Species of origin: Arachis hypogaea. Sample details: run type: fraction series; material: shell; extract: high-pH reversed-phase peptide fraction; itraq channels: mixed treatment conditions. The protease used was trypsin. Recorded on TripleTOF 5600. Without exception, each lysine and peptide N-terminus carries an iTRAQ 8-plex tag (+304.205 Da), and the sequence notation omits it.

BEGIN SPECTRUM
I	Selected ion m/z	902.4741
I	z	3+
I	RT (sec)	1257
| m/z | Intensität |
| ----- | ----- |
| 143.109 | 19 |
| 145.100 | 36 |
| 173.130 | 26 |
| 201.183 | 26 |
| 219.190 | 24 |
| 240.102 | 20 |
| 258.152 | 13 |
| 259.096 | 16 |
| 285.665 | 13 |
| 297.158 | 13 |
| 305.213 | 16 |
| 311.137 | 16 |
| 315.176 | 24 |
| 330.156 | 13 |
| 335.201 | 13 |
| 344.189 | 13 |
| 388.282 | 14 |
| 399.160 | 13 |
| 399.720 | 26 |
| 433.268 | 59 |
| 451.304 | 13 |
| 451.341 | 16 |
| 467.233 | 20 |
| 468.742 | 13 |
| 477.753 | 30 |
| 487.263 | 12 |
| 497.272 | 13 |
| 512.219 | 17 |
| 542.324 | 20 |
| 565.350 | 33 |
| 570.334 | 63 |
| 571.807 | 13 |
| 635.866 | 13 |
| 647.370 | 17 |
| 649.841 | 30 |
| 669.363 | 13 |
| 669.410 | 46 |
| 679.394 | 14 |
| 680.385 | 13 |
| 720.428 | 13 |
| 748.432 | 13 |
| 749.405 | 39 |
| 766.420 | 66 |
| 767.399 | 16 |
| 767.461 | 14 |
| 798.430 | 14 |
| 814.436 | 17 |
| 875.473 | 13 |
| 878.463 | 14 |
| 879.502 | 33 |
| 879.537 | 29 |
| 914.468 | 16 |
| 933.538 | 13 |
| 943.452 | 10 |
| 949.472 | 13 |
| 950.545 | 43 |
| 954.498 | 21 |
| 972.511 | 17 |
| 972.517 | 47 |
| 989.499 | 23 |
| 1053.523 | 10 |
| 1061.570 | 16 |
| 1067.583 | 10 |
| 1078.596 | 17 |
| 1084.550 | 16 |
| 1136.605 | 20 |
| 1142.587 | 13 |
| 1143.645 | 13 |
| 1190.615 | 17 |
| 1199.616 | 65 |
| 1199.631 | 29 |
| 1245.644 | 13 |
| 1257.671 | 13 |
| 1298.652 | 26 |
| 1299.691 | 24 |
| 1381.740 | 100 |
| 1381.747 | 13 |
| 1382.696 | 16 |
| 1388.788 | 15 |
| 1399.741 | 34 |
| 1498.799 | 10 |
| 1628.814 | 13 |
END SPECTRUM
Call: QHVESSLGGVTVEQAISNNK
Est. probability: 99%
Modifications: only the fixed ones | Mass error: -22.2 ppm | Cleavages seen: 16 of 19 | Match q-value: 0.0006 | Source protein: Lipoxygenase (Ahy_A09g045482, A0A445BMH6) | Species: Arachis hypogaea | Neutral mass: 2704.400 Da | Order not shown by the fragments: L7-G8, N19-K20
What each peak is: 565.350 y2, 679.394 y3, 766.420 y4, 879.537 y5, 950.545 y6, 1078.596 y7, 433.268 b1, 570.334 b2, 285.665 b2^2, 669.410 b3, 335.201 b3^2, 798.430 b4, 399.720 b4^2, 972.511 b6, 1142.587 b8, 571.807 b8^2, 1199.631 b9, 649.841 b10^2, 1399.741 b11, 1498.799 b12, 814.436 b13^2, 878.463 b14^2, 748.432 y4-H2O, 749.405 y4-NH3, 933.538 y6-NH3, 1061.570 y7-NH3, 1190.615 y8-NH3, 954.498 b6-H2O, 477.753 b6-H2O^2, 1067.583 b7-H2O, 1381.740 b11-H2O, 1382.696 b11-NH3, 542.324 a2, 305.213 intact tag